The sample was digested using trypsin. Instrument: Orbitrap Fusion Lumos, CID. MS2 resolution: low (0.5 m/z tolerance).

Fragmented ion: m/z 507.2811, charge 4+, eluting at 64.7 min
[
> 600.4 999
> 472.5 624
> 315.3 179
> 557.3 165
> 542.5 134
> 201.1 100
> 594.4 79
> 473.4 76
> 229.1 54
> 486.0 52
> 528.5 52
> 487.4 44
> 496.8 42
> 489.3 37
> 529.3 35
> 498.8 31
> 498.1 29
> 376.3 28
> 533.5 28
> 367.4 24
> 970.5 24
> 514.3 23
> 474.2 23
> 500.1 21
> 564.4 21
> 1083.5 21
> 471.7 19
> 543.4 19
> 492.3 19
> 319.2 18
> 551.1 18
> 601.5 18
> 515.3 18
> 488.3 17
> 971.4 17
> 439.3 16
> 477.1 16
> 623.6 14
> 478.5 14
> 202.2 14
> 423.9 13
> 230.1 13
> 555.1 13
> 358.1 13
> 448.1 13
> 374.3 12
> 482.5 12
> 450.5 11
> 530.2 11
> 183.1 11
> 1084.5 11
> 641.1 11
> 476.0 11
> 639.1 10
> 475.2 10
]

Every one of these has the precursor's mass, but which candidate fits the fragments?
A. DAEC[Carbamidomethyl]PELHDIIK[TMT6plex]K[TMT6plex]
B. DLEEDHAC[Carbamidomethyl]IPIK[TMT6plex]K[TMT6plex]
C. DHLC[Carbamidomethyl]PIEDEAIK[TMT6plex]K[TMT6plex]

Choose B, DLEEDHAC[Carbamidomethyl]IPIK[TMT6plex]K[TMT6plex]. Ion matches (b and y): 6 for A, 18 for B and 7 for C.

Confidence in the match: secure
Identified fragments: 201.1 [a2] | 229.1 [b2] | 367.4 [y2 2+] | 376.3 [y1] | 472.5 [y4 2+] | 486.0 [b8 2+] | 487.4 [b4] | 488.3 [b4 13C] | 514.3 [y9 3+] | 533.5 [b9-H2O 2+] | 542.5 [b9 2+] | 557.3 [y10 3+] | 600.4 [y11 3+] | 970.5 [b8] | 971.4 [b8 13C] | 1083.5 [b9] | 1084.5 [b9 13C]